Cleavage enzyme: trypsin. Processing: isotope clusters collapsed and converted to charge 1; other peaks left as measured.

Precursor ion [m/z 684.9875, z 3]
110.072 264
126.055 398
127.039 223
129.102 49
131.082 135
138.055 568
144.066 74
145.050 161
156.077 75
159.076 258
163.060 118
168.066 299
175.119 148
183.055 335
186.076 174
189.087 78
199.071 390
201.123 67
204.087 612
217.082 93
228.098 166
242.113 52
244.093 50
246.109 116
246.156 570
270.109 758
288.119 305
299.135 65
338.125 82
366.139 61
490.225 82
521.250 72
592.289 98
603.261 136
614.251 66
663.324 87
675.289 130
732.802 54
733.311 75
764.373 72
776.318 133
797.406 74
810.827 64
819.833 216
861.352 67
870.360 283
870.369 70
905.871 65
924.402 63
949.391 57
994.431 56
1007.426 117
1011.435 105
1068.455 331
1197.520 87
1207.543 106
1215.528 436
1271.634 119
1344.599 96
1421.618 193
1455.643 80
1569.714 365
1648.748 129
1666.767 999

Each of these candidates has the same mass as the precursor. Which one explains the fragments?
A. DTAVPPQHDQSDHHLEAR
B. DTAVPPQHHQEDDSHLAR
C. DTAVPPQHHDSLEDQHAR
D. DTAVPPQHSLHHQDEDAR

Answer: D
Tally of matched b and y ions: 8 for A, 8 for B, 8 for C and 12 for D.

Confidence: 0.99
Assigned peaks: {"imm H": 110.072, "y1": 175.119, "a2": 189.087, "b2-H2O": 199.071, "internal SL": 201.123, "b2": 217.082, "internal QD": 244.093, "y2": 246.156, "b3-H2O": 270.109, "b3": 288.119, "y4": 490.225, "y6": 733.311, "y7": 870.369, "y8": 1007.426, "y10": 1207.543, "y11": 1344.599, "y12-NH3": 1455.643, "y13": 1569.714, "y14-H2O": 1648.748, "y14": 1666.767}